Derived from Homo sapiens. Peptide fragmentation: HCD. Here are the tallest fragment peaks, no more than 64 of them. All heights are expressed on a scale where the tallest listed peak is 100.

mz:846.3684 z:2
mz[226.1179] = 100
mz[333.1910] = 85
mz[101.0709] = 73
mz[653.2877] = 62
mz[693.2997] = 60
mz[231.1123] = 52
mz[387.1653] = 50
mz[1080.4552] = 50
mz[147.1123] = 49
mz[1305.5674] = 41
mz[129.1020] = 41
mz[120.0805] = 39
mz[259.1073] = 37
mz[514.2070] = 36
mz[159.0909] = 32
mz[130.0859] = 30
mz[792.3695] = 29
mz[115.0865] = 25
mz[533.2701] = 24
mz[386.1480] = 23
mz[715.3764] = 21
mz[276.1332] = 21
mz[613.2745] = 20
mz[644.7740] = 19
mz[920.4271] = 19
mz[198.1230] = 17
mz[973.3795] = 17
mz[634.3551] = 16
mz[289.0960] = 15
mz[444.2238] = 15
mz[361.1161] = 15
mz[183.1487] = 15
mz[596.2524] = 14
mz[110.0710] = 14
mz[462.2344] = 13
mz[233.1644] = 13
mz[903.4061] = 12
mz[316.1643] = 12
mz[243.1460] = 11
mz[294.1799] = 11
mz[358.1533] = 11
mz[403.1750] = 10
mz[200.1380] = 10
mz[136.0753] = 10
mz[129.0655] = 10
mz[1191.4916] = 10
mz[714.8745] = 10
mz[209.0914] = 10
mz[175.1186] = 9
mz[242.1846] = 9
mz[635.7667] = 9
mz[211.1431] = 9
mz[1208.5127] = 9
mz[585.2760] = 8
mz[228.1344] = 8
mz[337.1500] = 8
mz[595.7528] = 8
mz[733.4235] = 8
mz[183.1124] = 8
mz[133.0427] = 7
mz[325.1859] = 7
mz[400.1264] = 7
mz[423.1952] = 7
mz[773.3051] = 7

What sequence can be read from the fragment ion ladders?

For precursor m/z 846.3684 and charge 2+: neutral mass 1690.722 Da.

y ions in order from the C-terminus, measured from water plus a proton (19.018):
y1 147.1123: +128.0945 = K
y2 333.1910: +186.0787 = W
y3 462.2344: +129.0434 = E
y4 533.2701: +71.0357 = A
y5 693.2997: +160.0296 = C(+57.02)
y6 792.3695: +99.0698 = V
y7 920.4271: +128.0576 = Q
y8 1080.4552: +160.0281 = C(+57.02)
y9 1208.5127: +128.0575 = Q
y10 1305.5674: +97.0547 = P
What is left from the last y ion to MH+: 386.16 = a gap of unknown composition

The b ions, taken from the N-terminus, build up from a proton (1.007):
b2 259.1073: +258.1000 = maybe E + E
b3 387.1653: +128.0580 = Q

The steps fix [258.1000 Da]QPQC(cam)QVC(cam)AEWK, where a mass stands for residues that they leave open.

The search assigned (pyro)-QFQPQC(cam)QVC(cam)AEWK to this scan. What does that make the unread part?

258.1000 Da is (pyro)-QF, whose residues add up to 258.100.
Calculated mass 1690.723 Da; observed 1690.722 Da.

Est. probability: 0.99
Matched peaks: 147.1123 -> y1, 333.1910 -> y2, 462.2344 -> y3, 533.2701 -> y4, 693.2997 -> y5, 792.3695 -> y6, 920.4271 -> y7, 1080.4552 -> y8, 1208.5127 -> y9, 1305.5674 -> y10, 653.2877 -> y10^2, 259.1073 -> b2, 387.1653 -> b3, 129.1020 -> y1-18, 130.0859 -> y1-17, 316.1643 -> y2-17, 444.2238 -> y3-18, 903.4061 -> y7-17, 1191.4916 -> y9-17, 595.7528 -> y9-18^2, 596.2524 -> y9-17^2, 644.7740 -> y10-17^2, 231.1123 -> a2, 198.1230 -> int QP-28, 200.1380 -> int QV-28, 226.1179 -> int QP, 228.1344 -> int QV, 276.1332 -> int FQ, 289.0960 -> int QC(cam), 361.1161 -> int C(cam)AE, 386.1480 -> int PQC(cam), 514.2070 -> int QPQC(cam), 613.2745 -> int PQC(cam)QV, 773.3051 -> int PQC(cam)QVC(cam), 101.0709 -> imm. Q, 120.0805 -> imm. F, 133.0427 -> imm. C(cam), 159.0909 -> imm. W